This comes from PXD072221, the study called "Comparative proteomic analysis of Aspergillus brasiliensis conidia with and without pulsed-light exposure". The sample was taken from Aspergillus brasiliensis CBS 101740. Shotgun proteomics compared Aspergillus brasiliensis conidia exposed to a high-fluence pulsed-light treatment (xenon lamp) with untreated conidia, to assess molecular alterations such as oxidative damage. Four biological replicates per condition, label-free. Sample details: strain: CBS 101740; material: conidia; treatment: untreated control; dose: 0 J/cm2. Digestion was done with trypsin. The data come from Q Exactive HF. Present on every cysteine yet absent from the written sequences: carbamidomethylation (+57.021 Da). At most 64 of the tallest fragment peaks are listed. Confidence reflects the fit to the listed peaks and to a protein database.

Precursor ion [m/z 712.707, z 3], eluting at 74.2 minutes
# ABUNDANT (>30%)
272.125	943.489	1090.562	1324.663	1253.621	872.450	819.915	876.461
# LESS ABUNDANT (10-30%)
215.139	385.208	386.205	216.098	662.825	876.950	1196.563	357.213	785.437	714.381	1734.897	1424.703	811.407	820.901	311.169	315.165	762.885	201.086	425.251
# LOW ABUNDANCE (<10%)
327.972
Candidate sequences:
- AAEIINTVAYFASAAQRPDK (high)
Formula: C95H150N26O30 | Calculated monoisotopic mass: 2135.1011 Da | Matched intensity: 85% | Cleavages seen: 11 of 19 | From protein: HypA-like protein (ASPBRDRAFT_45694, A0A1L9UCH5) | Protein positions: 322-341 | Protein's organism: Aspergillus brasiliensis | Measured neutral mass: 2135.099 Da
Identified fragments:
m/z 272.125: b3
m/z 943.489: y9
m/z 1090.562: y10
m/z 1324.663: y12
m/z 1253.621: y11
m/z 872.450: y8
m/z 819.915: y15++
m/z 876.461: y16++
m/z 385.208: b4
m/z 386.205: NTVA internal
m/z 216.098: NT internal
m/z 662.825: y12++
m/z 357.213: a4
m/z 785.437: y7
m/z 714.381: y6
m/z 1734.897: y16-NH3
m/z 811.407: y15-NH3++
m/z 315.165: NTV internal
m/z 762.885: y14++
m/z 201.086: AE internal